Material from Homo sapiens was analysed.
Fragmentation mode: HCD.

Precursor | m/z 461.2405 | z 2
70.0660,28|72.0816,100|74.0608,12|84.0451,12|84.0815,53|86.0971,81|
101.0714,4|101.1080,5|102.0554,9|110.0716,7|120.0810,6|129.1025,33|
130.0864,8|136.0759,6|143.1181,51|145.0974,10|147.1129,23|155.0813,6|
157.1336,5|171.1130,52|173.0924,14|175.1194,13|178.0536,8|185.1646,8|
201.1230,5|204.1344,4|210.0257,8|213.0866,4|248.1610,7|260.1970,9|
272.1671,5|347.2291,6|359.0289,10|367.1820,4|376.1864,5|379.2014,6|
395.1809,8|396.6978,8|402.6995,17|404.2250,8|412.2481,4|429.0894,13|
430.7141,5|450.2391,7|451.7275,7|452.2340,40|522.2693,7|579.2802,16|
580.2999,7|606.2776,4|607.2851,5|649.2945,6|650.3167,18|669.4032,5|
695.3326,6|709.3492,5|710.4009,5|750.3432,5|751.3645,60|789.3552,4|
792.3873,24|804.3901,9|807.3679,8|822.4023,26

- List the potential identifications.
  VATAEAMTK (confident)

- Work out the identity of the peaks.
  72.0816	imm(V)
74.0608	imm(T)
84.0451	imm(E-H2O)
84.0815	imm(K-NH3)
101.1080	imm(K)
102.0554	imm(E)
129.1025	y1-H2O
130.0864	y1-NH3
143.1181	a2
145.0974	int. AT-CO
147.1129	y1
155.0813	int. AT-H2O
171.1130	b2
173.0924	int. AT
248.1610	y2
367.1820	y7-H2O(2+)
376.1864	y7(2+)
379.2014	y3
402.6995	y8-H2O(2+)
450.2391	y4
452.2340	precursor-H2O(2+)
579.2802	y5
650.3167	y6
751.3645	y7
804.3901	y8-H2O
822.4023	y8